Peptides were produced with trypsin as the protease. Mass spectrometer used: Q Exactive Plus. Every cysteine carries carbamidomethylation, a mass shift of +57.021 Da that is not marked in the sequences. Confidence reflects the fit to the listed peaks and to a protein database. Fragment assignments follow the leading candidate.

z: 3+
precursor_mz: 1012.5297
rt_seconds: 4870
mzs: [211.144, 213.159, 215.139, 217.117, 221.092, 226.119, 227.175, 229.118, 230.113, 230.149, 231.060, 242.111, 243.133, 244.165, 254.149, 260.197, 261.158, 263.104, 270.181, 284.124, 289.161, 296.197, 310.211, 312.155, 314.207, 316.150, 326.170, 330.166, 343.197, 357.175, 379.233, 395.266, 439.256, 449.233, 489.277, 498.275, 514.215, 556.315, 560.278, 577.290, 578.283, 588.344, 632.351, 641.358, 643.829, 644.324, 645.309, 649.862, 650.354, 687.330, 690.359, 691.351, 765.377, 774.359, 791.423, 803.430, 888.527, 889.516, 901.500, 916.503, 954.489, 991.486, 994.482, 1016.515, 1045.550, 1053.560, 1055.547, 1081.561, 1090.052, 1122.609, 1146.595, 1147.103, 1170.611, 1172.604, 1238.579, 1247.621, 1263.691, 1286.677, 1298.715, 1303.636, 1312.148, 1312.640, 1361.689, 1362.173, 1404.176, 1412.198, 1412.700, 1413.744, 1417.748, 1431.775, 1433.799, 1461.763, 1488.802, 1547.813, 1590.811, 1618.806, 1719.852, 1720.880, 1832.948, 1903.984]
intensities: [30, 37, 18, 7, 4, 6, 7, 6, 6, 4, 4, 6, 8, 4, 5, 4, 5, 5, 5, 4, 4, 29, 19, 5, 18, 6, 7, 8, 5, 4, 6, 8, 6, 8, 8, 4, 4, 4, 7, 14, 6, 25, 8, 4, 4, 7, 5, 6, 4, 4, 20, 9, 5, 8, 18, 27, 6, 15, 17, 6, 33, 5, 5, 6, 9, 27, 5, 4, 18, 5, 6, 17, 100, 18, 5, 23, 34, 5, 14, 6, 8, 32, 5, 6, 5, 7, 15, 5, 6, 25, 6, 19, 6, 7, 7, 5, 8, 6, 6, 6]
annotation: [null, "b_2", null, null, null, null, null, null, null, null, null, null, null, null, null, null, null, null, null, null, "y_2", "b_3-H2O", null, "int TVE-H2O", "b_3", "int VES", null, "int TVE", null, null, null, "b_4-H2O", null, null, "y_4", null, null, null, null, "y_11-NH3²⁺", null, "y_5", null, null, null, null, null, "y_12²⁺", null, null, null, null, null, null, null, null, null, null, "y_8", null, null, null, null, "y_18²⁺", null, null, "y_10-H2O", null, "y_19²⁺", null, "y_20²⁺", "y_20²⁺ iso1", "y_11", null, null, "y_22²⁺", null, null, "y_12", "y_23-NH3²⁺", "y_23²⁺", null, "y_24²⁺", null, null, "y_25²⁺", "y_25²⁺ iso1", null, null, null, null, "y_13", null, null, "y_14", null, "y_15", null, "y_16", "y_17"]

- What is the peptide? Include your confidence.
  VITVESDLFQALEEYKPGDVVDVTVNR (0.90)

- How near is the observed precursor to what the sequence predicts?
  The theoretical value, m/z 1012.5239, yields a relative error of +5.7 ppm.